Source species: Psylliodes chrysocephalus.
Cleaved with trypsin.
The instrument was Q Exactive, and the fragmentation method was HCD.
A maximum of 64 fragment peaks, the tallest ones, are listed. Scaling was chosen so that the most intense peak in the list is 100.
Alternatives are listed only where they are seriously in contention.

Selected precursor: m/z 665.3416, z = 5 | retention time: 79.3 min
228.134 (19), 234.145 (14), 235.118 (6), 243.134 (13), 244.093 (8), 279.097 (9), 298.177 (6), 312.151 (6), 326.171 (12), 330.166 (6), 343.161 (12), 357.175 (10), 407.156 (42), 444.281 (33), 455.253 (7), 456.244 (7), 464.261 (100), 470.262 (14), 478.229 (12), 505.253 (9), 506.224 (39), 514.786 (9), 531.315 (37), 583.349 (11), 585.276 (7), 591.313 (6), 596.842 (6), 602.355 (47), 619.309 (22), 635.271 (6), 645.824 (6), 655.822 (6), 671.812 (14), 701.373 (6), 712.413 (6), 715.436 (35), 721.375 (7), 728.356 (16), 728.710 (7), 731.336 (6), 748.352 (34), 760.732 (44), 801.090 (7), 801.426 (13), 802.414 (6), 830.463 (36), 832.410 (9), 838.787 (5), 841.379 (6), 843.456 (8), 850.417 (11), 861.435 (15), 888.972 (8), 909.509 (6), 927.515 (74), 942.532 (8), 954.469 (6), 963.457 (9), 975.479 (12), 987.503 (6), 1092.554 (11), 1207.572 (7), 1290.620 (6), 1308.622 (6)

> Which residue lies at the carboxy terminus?
K = lysine.

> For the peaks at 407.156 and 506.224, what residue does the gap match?
Delta = 99.068; match: valine (V) (residue mass 99.068).

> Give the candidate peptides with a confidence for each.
{"YDQVIEINLDTLEPHVNGPFTPDLASPISK": "secure"}

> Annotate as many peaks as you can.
{"228.134": "int QV", "234.145": "y2", "235.118": "int PH", "243.134": "int IE", "244.093": "int DQ", "279.097": "b2", "298.177": "int SPI", "326.171": "int PDL", "330.166": "int LDT", "343.161": "int DQV", "357.175": "int EIN", "407.156": "b3", "444.281": "y4", "455.253": "y9-H2O^2+", "456.244": "int DQVI", "464.261": "y9^2+", "470.262": "int QVIE", "478.229": "a4", "505.253": "int PHVNG", "506.224": "b4", "514.786": "y10^2+", "531.315": "y5", "591.313": "a5", "602.355": "y6", "619.309": "b5", "715.436": "y7", "748.352": "b6", "830.463": "y8", "861.435": "b7", "888.972": "y17^2+", "909.509": "y9-H2O", "927.515": "y9", "975.479": "b8"}